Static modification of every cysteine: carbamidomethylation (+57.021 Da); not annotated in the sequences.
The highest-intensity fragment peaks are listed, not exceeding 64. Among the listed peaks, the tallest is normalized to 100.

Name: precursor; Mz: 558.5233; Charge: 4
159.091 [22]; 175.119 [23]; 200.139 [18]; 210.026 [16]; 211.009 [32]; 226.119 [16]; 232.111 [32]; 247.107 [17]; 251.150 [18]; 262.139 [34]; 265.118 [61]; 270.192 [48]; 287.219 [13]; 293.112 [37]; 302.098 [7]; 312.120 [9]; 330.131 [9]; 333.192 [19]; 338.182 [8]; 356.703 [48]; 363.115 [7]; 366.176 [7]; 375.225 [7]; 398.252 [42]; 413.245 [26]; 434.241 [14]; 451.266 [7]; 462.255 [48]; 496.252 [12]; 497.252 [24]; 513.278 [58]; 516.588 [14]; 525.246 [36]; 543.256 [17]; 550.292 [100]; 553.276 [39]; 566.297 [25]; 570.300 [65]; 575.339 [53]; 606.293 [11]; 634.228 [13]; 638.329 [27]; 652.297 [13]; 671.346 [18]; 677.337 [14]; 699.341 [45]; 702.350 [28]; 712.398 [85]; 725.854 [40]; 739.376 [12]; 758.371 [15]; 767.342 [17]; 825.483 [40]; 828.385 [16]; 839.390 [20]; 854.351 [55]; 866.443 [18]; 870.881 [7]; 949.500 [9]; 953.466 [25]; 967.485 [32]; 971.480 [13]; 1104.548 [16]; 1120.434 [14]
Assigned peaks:
ion	m/z
y2+ +WK	333.192
y3+ +T	434.241
y6+ +EFE	839.390
y7+ +K	967.485
y8+ +H	1104.548
y11++ +AEV	702.350
b2+ +RL	270.192
b3+ +Q	398.252
b4+ +D	513.278
b5+ +G	570.300
b6+ +E	699.341
b7+ +E	828.385
b4-NH3+	496.252
b5-NH3+	553.276
a6+	671.346
internal DGE	302.098
internal EEA-H2O	312.120
internal EEA	330.131
internal EVH	366.176
imm(W)	159.091
Candidate peptides:
1. RLQDGEEAEVHKEFETWK - very high
Explained intensity: 31%; Backbone bonds with an ion: 11 of 17; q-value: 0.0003; Protein match: Cystein proteinase inhibitor protein salarin (salarin, Q70SU8); Location: 261-278; Precursor neutral mass: 2230.064 Da; Order not shown by the fragments: R1-L2, A8-V10, E13-E15, W17-K18
Apparently also in the isolation window: EYIHLSLDK (2+, m/z 559.30): y2+ 262.139, b2+ 293.112, y3+ 375.225, y4+ 462.255, b4+ 543.256, y5+ 575.339, y6+ 712.398, y7+ 825.483, b8+ 971.480

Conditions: Species sampled: Salmo salar. Sample details: material: blood plasma. Protein cleavage by trypsin. The peptides were measured on Q Exactive.